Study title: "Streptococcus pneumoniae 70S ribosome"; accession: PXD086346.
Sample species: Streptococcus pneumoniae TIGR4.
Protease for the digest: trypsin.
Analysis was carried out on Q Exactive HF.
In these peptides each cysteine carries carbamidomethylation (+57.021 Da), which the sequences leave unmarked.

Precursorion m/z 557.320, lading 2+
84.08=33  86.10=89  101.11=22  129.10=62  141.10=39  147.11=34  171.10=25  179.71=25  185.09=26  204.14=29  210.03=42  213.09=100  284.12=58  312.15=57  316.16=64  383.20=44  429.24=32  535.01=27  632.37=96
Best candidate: APDVVPFAIGK
Confidence in the match: 0.99
Elemental formula: C53H84N12O14; Explained intensity: 81%; Backbone bonds with an ion: 5 of 10; Measured neutral mass: 1112.625 Da
Peaks accounted for: 84.08: immonium K-NH3, 86.10: immonium L/I, 129.10: y1-H2O+, 141.10: a2+, 147.11: y1+, 185.09: PD-CO internal, 204.14: y2+, 213.09: PD internal, 284.12: b3+, 312.15: PDV internal, 316.16: PFA internal, 383.20: b4+, 632.37: y6+